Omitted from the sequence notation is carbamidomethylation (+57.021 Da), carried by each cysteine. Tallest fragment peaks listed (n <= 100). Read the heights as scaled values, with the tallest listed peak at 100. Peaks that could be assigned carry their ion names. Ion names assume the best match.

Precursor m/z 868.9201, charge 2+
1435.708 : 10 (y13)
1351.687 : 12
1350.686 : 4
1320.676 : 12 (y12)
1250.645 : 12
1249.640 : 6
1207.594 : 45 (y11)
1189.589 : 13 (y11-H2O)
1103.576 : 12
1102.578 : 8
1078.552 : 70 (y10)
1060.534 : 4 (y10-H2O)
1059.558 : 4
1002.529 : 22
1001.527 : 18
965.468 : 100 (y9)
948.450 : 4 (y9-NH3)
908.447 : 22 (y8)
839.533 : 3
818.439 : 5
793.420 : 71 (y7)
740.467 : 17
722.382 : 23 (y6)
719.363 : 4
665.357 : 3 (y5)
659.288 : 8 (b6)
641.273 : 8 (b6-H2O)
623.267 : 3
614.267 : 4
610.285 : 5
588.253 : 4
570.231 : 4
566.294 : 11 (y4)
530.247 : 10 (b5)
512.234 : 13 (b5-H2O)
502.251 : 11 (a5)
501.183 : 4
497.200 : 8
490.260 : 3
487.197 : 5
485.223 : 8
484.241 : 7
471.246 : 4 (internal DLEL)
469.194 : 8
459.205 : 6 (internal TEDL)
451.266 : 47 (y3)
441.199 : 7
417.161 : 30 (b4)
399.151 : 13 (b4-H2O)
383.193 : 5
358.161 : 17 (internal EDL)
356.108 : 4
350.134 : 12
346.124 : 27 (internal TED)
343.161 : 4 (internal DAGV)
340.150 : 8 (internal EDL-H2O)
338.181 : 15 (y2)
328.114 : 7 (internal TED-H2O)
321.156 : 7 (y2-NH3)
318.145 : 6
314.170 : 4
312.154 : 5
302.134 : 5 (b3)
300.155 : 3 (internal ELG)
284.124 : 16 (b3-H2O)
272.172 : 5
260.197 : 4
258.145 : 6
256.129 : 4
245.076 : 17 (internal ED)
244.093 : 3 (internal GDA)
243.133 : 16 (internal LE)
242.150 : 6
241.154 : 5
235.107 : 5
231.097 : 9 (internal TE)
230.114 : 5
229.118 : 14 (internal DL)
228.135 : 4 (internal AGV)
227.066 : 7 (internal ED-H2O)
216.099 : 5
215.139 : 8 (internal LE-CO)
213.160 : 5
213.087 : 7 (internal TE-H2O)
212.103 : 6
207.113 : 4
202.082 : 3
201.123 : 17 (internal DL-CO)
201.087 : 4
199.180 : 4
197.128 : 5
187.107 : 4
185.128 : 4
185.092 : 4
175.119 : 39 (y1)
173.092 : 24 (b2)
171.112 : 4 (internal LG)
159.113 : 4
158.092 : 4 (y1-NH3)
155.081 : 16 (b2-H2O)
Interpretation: ATEDLELGDAGVDIYR
Probability correct: 99%
Modified residues: none
Formula: C74H117N19O29
Monoisotopic mass: 1735.8265 Da
Explained intensity: 72%
Bonds covered: 14 of 15
Stretches of unproven order: A1-T2

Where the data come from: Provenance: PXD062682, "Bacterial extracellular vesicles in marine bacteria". The sample: organism: marine metagenome; setting: surface seawater, about 6 m depth, South Pacific Ocean. Peptides were produced with trypsin as the protease. Acquisition details: instrument Q Exactive HF, fragmentation HCD.